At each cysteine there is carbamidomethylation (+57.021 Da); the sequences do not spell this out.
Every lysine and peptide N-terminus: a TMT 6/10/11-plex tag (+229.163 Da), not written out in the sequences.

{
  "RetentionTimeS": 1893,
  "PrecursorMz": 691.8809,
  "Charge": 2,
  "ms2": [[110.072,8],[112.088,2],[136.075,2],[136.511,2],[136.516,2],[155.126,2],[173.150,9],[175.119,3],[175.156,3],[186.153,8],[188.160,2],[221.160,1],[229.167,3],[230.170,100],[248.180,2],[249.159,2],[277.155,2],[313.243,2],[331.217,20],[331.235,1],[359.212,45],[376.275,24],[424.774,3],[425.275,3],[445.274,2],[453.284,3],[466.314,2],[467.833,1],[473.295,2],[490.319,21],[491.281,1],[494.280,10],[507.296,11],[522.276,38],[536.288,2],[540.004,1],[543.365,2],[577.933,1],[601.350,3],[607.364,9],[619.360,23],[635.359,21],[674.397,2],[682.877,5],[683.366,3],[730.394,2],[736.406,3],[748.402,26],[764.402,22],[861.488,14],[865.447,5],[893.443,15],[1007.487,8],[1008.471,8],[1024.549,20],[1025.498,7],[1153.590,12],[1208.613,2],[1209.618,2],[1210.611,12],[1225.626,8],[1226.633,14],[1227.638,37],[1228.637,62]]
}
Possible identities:
1) EYIEENK 99%
PTMs: only the fixed ones | Molecular formula: C56[13C]8H101N11[15N]2O20 | Share of listed intensity explained: 64% | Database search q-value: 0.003 | Precursor neutral mass: 1381.747 Da | Specificity: one end was not made by the enzyme | Order not shown by the fragments: none
Annotated peaks:
230.17  intact tag
359.21  b1
522.28  b2
748.40  y4
376.28  y1
619.36  y3
764.40  b4
635.36  b3
490.32  y2
331.22  a1
1024.55  y6
893.44  b5
861.49  y5
494.28  a2
607.36  a3
1007.49  b6
682.88  prec-H2O^2+
865.45  a5
683.37  prec-NH3^2+
601.35  y3-H2O
736.41  a4
249.16  internal YI-CO
730.39  y4-H2O
277.16  internal YI
136.08  imm Y
473.30  y2-NH3

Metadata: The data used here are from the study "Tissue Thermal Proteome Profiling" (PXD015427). This sample is of Rattus norvegicus origin. Protein cleavage by trypsin. The instrument in this experiment was Q Exactive; ions were fragmented by HCD.